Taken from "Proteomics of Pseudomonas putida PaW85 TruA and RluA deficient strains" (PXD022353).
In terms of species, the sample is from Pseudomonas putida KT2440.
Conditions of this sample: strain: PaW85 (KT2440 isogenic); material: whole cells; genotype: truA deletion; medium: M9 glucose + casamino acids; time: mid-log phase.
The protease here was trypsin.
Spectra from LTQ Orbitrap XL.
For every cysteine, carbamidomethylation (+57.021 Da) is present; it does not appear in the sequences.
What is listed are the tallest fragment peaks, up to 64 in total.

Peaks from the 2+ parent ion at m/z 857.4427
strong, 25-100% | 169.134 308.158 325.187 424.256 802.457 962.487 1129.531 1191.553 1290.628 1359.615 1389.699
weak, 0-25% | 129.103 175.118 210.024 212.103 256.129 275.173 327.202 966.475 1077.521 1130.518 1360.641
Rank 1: NPIVVNDCPGFLVNR
P(correct): 0.99
Also possible: n/a
Modifications: only the fixed ones
Molecular formula: C75H120N22O22S
Theoretical neutral mass: 1712.8668 Da
Matched intensity: 75%
Protein: Fatty acid oxidation complex subunit alpha (fadB, Q88L02)
Organism: Pseudomonas putida
Neutral mass: 1712.871 Da
Fragment matches:
y1 175.118
y7 802.457
y8 962.487
y9 1077.521
y10 1191.553
y11 1290.628
y12 1389.699
b2 212.103
b3 325.187
b4 424.256
b3-NH3 308.158
internal-LVN 327.202